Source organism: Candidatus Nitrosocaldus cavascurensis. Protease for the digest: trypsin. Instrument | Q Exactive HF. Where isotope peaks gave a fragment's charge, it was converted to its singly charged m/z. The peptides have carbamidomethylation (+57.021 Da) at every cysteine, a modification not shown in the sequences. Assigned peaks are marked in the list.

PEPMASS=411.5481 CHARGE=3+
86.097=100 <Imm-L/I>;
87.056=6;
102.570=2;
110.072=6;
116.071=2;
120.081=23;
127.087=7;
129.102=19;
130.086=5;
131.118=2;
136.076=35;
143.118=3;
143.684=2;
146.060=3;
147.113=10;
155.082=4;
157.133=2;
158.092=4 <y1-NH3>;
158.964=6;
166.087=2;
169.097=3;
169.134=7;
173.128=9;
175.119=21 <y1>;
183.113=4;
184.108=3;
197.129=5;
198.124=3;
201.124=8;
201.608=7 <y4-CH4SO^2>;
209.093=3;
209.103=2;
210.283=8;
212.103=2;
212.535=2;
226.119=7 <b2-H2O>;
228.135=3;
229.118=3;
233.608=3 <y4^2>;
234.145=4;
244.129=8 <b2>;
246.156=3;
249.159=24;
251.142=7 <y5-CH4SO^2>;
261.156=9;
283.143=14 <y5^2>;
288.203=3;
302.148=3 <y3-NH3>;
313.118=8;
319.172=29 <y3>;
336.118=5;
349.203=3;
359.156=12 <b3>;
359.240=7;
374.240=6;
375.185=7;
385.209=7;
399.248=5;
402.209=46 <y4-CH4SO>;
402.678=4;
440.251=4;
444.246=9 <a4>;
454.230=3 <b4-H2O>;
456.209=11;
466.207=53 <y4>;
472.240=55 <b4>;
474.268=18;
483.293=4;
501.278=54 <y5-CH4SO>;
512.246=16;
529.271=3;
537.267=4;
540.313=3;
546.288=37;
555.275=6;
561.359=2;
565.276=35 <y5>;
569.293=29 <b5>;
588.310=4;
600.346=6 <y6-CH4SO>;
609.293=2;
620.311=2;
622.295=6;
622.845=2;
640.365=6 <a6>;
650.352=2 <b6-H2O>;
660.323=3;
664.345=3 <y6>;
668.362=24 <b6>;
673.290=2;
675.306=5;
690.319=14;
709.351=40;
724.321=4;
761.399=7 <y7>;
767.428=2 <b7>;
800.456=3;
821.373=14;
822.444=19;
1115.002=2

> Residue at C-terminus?
R (arginine).

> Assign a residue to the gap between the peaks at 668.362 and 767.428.
The match is valine (V): gap 99.066, residue mass 99.068.

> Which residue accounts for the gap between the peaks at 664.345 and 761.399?
The separation is 97.054, consistent with proline (P) at residue mass 97.053.

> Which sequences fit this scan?
DKDIPVVM(+15.99)GSR - high

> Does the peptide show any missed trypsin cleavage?
1 missed: after K2.